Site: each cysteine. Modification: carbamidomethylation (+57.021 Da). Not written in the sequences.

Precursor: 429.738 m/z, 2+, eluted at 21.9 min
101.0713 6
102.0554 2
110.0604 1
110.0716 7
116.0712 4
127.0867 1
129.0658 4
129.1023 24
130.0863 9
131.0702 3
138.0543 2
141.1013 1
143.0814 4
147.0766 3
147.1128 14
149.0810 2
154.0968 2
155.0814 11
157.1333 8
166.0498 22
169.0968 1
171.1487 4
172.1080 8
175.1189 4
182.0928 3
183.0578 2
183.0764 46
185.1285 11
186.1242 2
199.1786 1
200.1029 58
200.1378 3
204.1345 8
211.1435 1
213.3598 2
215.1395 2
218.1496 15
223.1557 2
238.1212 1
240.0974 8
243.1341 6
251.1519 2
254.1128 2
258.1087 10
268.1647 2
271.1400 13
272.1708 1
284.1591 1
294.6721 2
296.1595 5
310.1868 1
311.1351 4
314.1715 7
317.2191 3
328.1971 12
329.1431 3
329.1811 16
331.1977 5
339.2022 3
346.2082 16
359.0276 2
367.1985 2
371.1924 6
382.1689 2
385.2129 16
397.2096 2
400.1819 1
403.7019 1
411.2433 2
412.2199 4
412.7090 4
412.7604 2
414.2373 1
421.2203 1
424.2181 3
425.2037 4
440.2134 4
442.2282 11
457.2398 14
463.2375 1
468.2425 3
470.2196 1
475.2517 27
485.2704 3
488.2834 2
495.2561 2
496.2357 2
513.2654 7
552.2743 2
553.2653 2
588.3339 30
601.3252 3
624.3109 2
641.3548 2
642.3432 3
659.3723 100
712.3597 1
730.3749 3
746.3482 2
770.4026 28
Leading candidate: AQALEQAK 99%
Molecular formula: C36H63N11O13
Theoretical neutral mass: 857.4607 Da
Explained intensity: 77%
Bond coverage: 6 of 7
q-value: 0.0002
Organism: Homo sapiens
Measured neutral mass: 857.461 Da
Annotation: 101.0713: imm. Q, 102.0554: imm. E, 129.1023: y1-H2O, 130.0863: y1-NH3, 147.1128: y1, 157.1333: internal-AL-CO, 172.1080: a2, 182.0928: b2-H2O, 183.0764: b2-NH3, 185.1285: internal-AL, 200.1029: b2, 200.1378: y2-H2O, 215.1395: internal-LE-CO, 218.1496: y2, 240.0974: internal-EQ-H2O, 243.1341: internal-LE, 254.1128: b3-NH3, 258.1087: internal-EQ, 271.1400: b3, 294.6721: y5++, 296.1595: internal-ALE-H2O, 311.1351: internal-EQA-H2O, 314.1715: internal-ALE, 328.1971: y3-H2O, 329.1431: internal-EQA, 329.1811: y3-NH3, 346.2082: y3, 367.1985: b4-NH3, 371.1924: internal-LEQ, 385.2129: y7-H2O++, 421.2203: parent-NH3++, 442.2282: internal-QALE, 457.2398: y4-H2O, 475.2517: y4, 485.2704: a5, 495.2561: b5-H2O, 496.2357: b5-NH3, 513.2654: b5, 588.3339: y5, 642.3432: y6-NH3, 659.3723: y6, 712.3597: b7, 770.4026: y7-NH3

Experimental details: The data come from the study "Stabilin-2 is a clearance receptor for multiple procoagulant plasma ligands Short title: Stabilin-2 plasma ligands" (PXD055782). Organism of origin: Homo sapiens. Sample conditions: material: cultured cells incubated with human plasma; treatment: human plasma and biotin (TurboID proximity labeling); extract: streptavidin pull-down of biotinylated proteins. The enzyme used for digestion was trypsin. Instrument: Q Exactive (fragmentation by HCD).